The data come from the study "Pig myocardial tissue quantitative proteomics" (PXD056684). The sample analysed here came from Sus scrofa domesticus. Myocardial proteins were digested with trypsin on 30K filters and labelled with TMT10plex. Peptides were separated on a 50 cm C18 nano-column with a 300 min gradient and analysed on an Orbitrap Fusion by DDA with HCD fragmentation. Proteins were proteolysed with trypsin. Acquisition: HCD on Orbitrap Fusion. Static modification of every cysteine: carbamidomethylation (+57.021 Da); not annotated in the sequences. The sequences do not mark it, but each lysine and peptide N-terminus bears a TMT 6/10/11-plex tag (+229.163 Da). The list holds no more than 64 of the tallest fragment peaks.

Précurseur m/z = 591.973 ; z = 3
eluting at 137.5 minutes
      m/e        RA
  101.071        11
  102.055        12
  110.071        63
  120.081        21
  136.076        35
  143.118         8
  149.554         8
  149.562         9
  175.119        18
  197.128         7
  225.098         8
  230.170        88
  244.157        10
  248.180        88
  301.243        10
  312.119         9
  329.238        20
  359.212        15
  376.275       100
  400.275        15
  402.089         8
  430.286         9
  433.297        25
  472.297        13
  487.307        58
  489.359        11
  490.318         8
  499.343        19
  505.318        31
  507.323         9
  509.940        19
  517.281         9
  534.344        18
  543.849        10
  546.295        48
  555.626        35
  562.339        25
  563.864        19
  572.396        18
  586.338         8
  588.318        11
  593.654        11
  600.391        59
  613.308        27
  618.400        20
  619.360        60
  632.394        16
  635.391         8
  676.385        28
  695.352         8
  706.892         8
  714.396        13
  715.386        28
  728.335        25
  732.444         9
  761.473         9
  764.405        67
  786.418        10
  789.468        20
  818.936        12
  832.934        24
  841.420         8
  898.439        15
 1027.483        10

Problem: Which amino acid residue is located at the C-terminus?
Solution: That is arginine (R).

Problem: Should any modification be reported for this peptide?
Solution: Yes. Modification(s): oxidation on M5.

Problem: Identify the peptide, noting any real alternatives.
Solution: {"VTGLM(ox)EGLDYQFR": "99%"}

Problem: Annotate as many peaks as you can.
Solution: 230.17 whole tag, 600.39 b4, 487.31 b3, 136.08 imm(Y), 613.31 y4, 728.34 y5, 120.08 imm(F), 329.24 b1, 572.40 a4, 175.12 y1, 898.44 y7, 102.06 imm(E), 101.07 imm(Q), 301.24 a1, 1027.48 y8, 430.29 b2, 841.42 y6

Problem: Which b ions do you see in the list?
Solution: b1, b2, b3 and b4.